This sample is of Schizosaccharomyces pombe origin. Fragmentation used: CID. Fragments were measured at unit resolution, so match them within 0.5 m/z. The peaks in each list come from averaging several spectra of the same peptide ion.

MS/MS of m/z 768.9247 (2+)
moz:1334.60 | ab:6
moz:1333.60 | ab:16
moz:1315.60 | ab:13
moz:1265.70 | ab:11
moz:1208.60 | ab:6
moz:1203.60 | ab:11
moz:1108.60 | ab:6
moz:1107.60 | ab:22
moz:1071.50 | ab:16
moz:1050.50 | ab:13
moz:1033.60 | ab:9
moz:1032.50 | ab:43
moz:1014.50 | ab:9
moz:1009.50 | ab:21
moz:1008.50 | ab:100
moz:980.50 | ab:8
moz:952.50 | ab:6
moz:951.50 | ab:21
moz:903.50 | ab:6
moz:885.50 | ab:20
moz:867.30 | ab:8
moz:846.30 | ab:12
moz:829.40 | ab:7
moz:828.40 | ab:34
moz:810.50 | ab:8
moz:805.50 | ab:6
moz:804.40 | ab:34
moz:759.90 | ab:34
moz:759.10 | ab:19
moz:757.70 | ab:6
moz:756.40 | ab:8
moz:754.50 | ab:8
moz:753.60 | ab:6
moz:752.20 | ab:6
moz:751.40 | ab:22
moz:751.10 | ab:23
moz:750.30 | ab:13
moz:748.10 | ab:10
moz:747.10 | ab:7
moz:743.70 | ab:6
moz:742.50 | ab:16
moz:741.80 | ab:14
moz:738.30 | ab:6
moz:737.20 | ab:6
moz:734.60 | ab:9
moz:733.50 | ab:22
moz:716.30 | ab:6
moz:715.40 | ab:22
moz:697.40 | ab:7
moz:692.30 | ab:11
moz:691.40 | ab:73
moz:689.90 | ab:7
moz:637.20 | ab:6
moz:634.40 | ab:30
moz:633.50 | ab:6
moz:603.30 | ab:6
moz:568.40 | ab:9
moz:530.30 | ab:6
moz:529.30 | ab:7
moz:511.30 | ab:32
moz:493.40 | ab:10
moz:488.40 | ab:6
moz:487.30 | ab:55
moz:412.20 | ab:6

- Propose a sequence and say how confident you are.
  - TGIGTVGFIGFPSVGK | 99%

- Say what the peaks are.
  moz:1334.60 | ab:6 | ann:b14 isotope
moz:1333.60 | ab:16 | ann:b14
moz:1315.60 | ab:13 | ann:b14-H2O
moz:1265.70 | ab:11 | ann:y13
moz:1208.60 | ab:6 | ann:y12
moz:1203.60 | ab:11 | ann:unknown
moz:1108.60 | ab:6 | ann:y11 isotope
moz:1107.60 | ab:22 | ann:y11
moz:1071.50 | ab:16 | ann:unknown
moz:1050.50 | ab:13 | ann:b11
moz:1033.60 | ab:9 | ann:b11-H2O isotope
moz:1032.50 | ab:43 | ann:b11-H2O
moz:1014.50 | ab:9 | ann:unknown
moz:1009.50 | ab:21 | ann:y10 isotope
moz:1008.50 | ab:100 | ann:y10
moz:980.50 | ab:8 | ann:unknown
moz:952.50 | ab:6 | ann:y9 isotope
moz:951.50 | ab:21 | ann:y9
moz:903.50 | ab:6 | ann:b10
moz:885.50 | ab:20 | ann:b10-H2O
moz:867.30 | ab:8 | ann:unknown
moz:846.30 | ab:12 | ann:b9
moz:829.40 | ab:7 | ann:b9-H2O isotope
moz:828.40 | ab:34 | ann:b9-H2O
moz:810.50 | ab:8 | ann:unknown
moz:805.50 | ab:6 | ann:y8 isotope
moz:804.40 | ab:34 | ann:y8
moz:759.90 | ab:34 | ann:prec-H2O++
moz:759.10 | ab:19 | ann:unknown
moz:757.70 | ab:6 | ann:unknown
moz:756.40 | ab:8 | ann:unknown
moz:754.50 | ab:8 | ann:unknown
moz:753.60 | ab:6 | ann:unknown
moz:752.20 | ab:6 | ann:unknown
moz:751.40 | ab:22 | ann:unknown
moz:751.10 | ab:23 | ann:unknown
moz:750.30 | ab:13 | ann:unknown
moz:748.10 | ab:10 | ann:unknown
moz:747.10 | ab:7 | ann:unknown
moz:743.70 | ab:6 | ann:unknown
moz:742.50 | ab:16 | ann:unknown
moz:741.80 | ab:14 | ann:unknown
moz:738.30 | ab:6 | ann:unknown
moz:737.20 | ab:6 | ann:unknown
moz:734.60 | ab:9 | ann:b8 isotope
moz:733.50 | ab:22 | ann:b8
moz:716.30 | ab:6 | ann:b8-H2O isotope
moz:715.40 | ab:22 | ann:b8-H2O
moz:697.40 | ab:7 | ann:unknown
moz:692.30 | ab:11 | ann:y7 isotope
moz:691.40 | ab:73 | ann:y7
moz:689.90 | ab:7 | ann:y14++
moz:637.20 | ab:6 | ann:unknown
moz:634.40 | ab:30 | ann:y6
moz:633.50 | ab:6 | ann:y13++
moz:603.30 | ab:6 | ann:unknown
moz:568.40 | ab:9 | ann:b7-H2O
moz:530.30 | ab:6 | ann:unknown
moz:529.30 | ab:7 | ann:b6
moz:511.30 | ab:32 | ann:b6-H2O
moz:493.40 | ab:10 | ann:unknown
moz:488.40 | ab:6 | ann:y5 isotope
moz:487.30 | ab:55 | ann:y5
moz:412.20 | ab:6 | ann:b5-H2O

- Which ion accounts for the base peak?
  At m/z 1008.50 the ion is y10, which denotes the last 10 residues (GFIGFPSVGK), charge 1+.

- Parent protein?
  Uncharacterized GTP-binding protein C9.07c (SPAC9.07c, Q9UT21), residues 61 to 76.

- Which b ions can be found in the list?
  b6, b8, b9, b10, b11 and b14.

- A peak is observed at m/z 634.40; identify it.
  The peak at m/z 634.40 belongs to y6, i.e. the last 6 residues (FPSVGK), charge 1+.